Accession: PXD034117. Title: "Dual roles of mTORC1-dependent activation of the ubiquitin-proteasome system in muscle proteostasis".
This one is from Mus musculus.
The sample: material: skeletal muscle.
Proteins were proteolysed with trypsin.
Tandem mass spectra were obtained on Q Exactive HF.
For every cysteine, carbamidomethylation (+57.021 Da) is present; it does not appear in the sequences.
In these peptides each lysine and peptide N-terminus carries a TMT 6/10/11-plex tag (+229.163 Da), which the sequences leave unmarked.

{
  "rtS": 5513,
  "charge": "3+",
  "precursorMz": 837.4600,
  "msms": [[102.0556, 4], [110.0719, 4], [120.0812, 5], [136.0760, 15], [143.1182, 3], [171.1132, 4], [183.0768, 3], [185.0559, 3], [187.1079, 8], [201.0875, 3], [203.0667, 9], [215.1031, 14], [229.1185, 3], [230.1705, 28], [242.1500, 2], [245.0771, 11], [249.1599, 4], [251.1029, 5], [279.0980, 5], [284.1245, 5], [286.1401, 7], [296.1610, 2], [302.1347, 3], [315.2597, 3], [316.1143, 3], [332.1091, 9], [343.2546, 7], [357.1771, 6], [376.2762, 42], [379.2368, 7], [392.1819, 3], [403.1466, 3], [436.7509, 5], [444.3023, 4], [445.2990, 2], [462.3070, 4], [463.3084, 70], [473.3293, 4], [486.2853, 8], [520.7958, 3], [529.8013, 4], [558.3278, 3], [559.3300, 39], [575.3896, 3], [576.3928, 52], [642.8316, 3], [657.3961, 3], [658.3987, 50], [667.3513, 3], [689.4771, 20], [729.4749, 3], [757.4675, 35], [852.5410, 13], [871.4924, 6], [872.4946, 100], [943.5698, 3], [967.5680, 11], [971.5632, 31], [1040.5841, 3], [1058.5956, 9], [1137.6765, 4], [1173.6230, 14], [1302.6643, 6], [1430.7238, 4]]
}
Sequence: LTDVVDVSDEAGLDYLLSK
Match confidence: firm, 99%
Modifications: only the fixed ones
Elemental formula: C106[13C]8H186N22[15N]2O38
Calculated monoisotopic mass: 2509.3569 Da
Precursor mass error: +0.5 ppm
Matched intensity: 91%
Backbone bonds with an ion: 18 of 18
Order taken from the database: none
Fragment assignments:
102.0556  immonium E
136.0760  immonium Y
143.1182  int(GL-CO)
171.1132  int(GL)
183.0768  int(EA-H2O)
185.0559  int(SD-H2O)
187.1079  int(VS)
201.0875  int(EA)
203.0667  int(SD)
215.1031  int(DV)
229.1185  int(LD)
230.1705  cleaved tag
242.1500  int(AGL)
245.0771  int(DE)
251.1029  int(DY-CO)
279.0980  int(DY)
284.1245  int(DVS-H2O)
286.1401  int(GLD)
302.1347  int(DVS)
315.2597  a1
316.1143  int(DEA)
332.1091  int(SDE)
343.2546  b1
357.1771  int(AGLD)
376.2762  y1
392.1819  int(LDY)
403.1466  int(SDEA)
444.3023  b2
445.2990  y2-H2O
463.3084  y2
559.3300  b3
576.3928  y3
658.3987  b4
689.4771  y4
729.4749  a5
757.4675  b5
852.5410  y5
872.4946  b6
943.5698  a7
967.5680  y6
971.5632  b7
1040.5841  b8-H2O
1058.5956  b8
1137.6765  y8
1173.6230  b9
1302.6643  b10
1430.7238  b12